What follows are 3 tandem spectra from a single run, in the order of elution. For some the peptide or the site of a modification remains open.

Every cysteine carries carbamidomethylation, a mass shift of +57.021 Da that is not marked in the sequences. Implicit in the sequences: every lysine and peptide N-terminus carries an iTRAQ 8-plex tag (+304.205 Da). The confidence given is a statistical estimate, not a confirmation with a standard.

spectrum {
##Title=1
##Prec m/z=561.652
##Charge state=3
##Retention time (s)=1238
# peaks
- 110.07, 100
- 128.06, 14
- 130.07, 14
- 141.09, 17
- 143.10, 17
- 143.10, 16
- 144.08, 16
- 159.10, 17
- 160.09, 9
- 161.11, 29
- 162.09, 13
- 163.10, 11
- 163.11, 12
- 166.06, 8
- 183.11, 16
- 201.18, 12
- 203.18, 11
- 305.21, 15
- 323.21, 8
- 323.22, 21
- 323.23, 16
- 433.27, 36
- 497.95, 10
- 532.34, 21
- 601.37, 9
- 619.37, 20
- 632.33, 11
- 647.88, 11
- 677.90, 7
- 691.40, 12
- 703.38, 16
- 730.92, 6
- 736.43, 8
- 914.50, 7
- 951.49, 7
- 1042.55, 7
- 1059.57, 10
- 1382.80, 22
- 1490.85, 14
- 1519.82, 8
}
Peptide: unknown

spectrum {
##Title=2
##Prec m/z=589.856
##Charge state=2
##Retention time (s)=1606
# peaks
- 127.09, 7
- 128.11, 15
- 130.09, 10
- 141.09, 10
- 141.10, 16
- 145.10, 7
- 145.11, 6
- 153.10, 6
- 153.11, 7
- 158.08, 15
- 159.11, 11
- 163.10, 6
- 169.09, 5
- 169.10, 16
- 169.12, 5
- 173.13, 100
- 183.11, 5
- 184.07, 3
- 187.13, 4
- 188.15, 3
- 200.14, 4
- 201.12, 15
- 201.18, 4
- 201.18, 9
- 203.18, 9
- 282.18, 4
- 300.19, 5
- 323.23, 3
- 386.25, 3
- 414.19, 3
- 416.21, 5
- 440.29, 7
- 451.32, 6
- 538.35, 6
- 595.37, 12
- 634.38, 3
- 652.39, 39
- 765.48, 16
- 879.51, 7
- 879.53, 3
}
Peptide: unidentified

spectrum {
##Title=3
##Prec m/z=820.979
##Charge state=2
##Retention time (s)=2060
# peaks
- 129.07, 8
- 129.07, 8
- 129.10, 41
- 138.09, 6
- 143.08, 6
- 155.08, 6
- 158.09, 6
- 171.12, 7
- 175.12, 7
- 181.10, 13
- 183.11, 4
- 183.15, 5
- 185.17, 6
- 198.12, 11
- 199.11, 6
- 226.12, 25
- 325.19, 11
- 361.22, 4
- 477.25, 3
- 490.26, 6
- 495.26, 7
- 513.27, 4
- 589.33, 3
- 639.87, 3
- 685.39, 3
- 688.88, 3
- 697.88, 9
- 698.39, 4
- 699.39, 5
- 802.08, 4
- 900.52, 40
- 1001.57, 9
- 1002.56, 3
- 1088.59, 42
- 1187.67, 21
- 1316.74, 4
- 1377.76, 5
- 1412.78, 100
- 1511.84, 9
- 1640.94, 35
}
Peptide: no reliable match

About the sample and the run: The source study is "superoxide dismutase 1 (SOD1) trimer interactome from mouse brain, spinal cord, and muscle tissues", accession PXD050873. This one is from Mus musculus. Tissue homogenized for total protein; purified SOD1 dimer/trimer proteins covalently linked to magnetic carboxyl beads for pull-down; bound proteins eluted and identified by MALDI TOF/TOF mass spectrometry (5800 TOF/TOF), results processed in Scaffold. Sample details: genotype: wild type; material: skeletal muscle; extract: bead-bound proteins from SOD1 pull-down. The digestion used trypsin. Acquisition was done on 5800 TOF/TOF.